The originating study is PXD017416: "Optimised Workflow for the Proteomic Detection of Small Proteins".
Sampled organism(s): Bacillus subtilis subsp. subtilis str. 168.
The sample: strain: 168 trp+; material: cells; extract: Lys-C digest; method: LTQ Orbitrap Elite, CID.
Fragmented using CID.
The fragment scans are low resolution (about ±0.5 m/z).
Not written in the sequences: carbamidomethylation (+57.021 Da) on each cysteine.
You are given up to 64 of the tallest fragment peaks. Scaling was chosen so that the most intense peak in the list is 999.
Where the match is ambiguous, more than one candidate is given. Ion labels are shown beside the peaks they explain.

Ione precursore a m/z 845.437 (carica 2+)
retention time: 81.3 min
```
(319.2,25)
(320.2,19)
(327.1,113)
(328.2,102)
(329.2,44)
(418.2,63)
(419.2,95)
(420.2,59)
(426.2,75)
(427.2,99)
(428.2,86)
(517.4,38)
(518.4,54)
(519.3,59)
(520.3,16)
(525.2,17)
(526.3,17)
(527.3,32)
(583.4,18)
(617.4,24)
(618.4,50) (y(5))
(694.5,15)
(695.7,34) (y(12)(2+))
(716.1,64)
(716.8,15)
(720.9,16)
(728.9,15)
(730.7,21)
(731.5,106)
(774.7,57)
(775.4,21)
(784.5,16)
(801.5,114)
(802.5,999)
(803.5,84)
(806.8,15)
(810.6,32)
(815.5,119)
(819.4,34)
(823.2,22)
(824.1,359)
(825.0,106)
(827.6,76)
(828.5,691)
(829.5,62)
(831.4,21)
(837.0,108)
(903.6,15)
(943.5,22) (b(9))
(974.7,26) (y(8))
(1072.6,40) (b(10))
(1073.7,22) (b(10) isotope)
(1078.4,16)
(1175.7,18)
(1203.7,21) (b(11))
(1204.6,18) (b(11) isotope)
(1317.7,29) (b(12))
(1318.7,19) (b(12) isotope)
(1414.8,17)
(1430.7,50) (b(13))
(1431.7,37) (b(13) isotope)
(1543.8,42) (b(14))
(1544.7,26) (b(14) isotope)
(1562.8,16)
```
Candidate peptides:
* (carb)-VSASAQEAREMNILK	0.30
* none of these	0.70